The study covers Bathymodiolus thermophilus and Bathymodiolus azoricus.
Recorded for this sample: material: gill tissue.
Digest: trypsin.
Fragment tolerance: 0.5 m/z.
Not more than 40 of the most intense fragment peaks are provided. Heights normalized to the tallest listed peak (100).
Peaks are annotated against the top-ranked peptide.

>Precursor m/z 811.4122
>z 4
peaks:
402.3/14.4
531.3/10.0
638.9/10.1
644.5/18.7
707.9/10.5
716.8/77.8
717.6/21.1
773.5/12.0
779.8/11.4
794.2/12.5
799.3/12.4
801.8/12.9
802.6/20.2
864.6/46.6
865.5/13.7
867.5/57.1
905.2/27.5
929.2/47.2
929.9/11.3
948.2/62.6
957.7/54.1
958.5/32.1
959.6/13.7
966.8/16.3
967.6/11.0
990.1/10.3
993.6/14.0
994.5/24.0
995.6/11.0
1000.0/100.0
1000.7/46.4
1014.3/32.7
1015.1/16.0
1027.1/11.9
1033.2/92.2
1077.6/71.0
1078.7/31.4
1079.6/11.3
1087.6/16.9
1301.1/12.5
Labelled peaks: 402.3 y4+; 531.3 y5+ +E; 644.5 y6+ +I; 773.5 y7+ +E; 1087.6 y10+ +EGQ; 864.6 b16++; 929.2 b17++ +E; 957.7 b18++ +G; 638.9 b18+++; 1014.3 b19++ +L; 867.5 b24+++; 905.2 b25+++ +I; 948.2 b26+++ +E; 1000.0 b28+++ +GV
What it could be:
1. KAVMQEANSADREALLEGLEEGQEIEGVVK, confident
Calculated mass: 3241.6136 Da
Precursor error: +1.9 ppm
Cleavages seen: 10 of 29
Neutral mass: 3241.620 Da
Order not fixed by the main ion series: K1-L16, E21-Q23, G27-V28, V29-K30